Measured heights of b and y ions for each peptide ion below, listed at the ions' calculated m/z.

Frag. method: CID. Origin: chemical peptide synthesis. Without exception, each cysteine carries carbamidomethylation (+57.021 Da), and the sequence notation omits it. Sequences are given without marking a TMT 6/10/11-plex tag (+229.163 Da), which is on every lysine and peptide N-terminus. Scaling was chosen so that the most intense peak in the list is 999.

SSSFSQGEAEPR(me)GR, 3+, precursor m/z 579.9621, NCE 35
[175.1190,40] "y1"
[201.6322,30] "y3++"
[232.1404,90] "y2"
[250.1586,999] "y4++"
[314.6799,30] "y5++"
[317.2022,60] "b1"
[350.1985,430] "y6++"
[402.2572,80] "y3"
[404.2343,70] "b2"
[414.7198,60] "y7++"
[443.2305,110] "y8++"
[491.2663,210] "b3"
[499.3099,230] "y4"
[507.2598,80] "y9++"
[550.7758,220] "y10++"
[624.3100,60] "y11++"
[628.3525,30] "y5"
[638.3347,320] "b4"
[667.8260,120] "y12++"
[699.3896,90] "y6"
[711.3420,150] "y13++"
[725.3668,210] "b5"
[753.8729,150] "b12++"
[782.3837,210] "b13++"
[828.4323,30] "y7"
[853.4253,220] "b6"
[885.4537,50] "y8"
[910.4468,70] "b7"
[1039.4894,210] "b8"
[1110.5265,50] "b9"
[1239.5691,360] "b10"

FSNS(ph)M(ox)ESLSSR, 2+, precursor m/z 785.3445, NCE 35
[262.1510,20] "y2"
[349.1830,130] "y3"
[377.2386,160] "b1"
[413.1922,10] "y7++"
[462.2671,110] "y4"
[464.2707,90] "b2"
[496.6914,30] "y8++"
[549.2991,330] "y5"
[553.7128,20] "y9++"
[578.3136,70] "b3"
[597.2288,80] "y10++"
[678.3417,120] "y6"
[745.3120,999] "b4"
[825.3771,230] "y7"
[892.3474,10] "b5"
[992.3754,60] "y8"
[1021.3900,150] "b6"
[1106.4183,80] "y9"
[1108.4220,50] "b7"
[1193.4504,220] "y10"
[1221.5060,30] "b8"
[1395.5701,180] "b10"

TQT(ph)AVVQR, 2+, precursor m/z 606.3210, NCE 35
[175.1190,70] "y1"
[251.1608,10] "y4++"
[286.6794,40] "y5++"
[303.1775,130] "y2"
[331.2179,60] "b1"
[377.1864,30] "y6++"
[402.2459,619] "y3"
[441.2157,30] "y7++"
[459.2765,90] "b2"
[501.3144,150] "y4"
[572.3515,999] "y5"
[640.2905,30] "b3"
[711.3276,50] "b4"
[753.3655,20] "y6"
[810.3960,509] "b5"
[881.4241,20] "y7"
[909.4644,150] "b6"
[1037.5229,110] "b7"

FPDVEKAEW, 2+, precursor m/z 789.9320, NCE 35
[377.2386,460] "b1"
[474.2914,20] "b2"
[587.8472,160] "b6++"
[589.3184,709] "b3"
[601.8163,60] "y8++"
[623.3658,290] "b7++"
[687.8871,649] "b8++"
[688.3867,420] "b4"
[762.4348,200] "y4"
[817.4293,130] "b5"
[891.4774,90] "y5"
[990.5458,679] "y6"
[1105.5728,40] "y7"
[1202.6255,999] "y8"

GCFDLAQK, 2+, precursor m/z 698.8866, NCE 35
[287.1917,40] "b1"
[344.7314,10] "y4++"
[376.2757,330] "y1"
[447.2223,140] "b2"
[504.3343,180] "y2"
[575.3714,170] "y3"
[594.2907,90] "b3"
[688.4555,849] "y4"
[709.3177,999] "b4"
[803.4824,120] "y5"
[822.4017,170] "b5"
[893.4388,170] "b6"
[950.5508,110] "y6"
[1021.4974,200] "b7"
[1110.5815,60] "y7"

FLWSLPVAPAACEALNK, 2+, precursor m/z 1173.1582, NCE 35
[376.2757,40] "y1"
[377.2386,90] "b1"
[490.3187,230] "y2"
[601.8237,20] "y9++"
[603.4027,160] "y3"
[674.4398,50] "y4"
[676.4020,180] "b3"
[735.4028,50] "y12++"
[763.4340,440] "b4"
[803.4824,10] "y5"
[876.5181,480] "b5"
[928.5026,20] "y15++"
[963.5131,30] "y6"
[973.5709,40] "b6"
[1034.5502,30] "y7"
[1072.6393,180] "b7"
[1105.5873,30] "y8"
[1143.6764,250] "b8"
[1202.6400,519] "y9"
[1273.6772,190] "y10"
[1311.7662,10] "b10"
[1372.7456,30] "y11"
[1382.8033,10] "b11"
[1469.7983,999] "y12"
[1582.8824,90] "y13"
[1669.9144,120] "y14"
[1671.8766,20] "b13"
[1742.9137,30] "b14"
[1855.9938,60] "y15"
[1969.0779,20] "y16"
[1970.0408,30] "b16"

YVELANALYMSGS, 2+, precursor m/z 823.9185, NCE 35
[381.1439,207] "y4"
[393.2336,69] "b1"
[492.3019,103] "b2"
[544.2072,379] "y5"
[621.3445,138] "b3"
[657.2913,310] "y6"
[728.3284,896] "y7"
[734.4286,517] "b4"
[805.4657,999] "b5"
[842.3713,103] "y8"
[913.4084,103] "y9"
[919.5087,207] "b6"
[990.5458,344] "b7"
[1026.4924,103] "y10"
[1103.6299,965] "b8"
[1155.5350,69] "y11"
[1254.6035,34] "y12"
[1266.6931,654] "b9"
[1397.7336,138] "b10"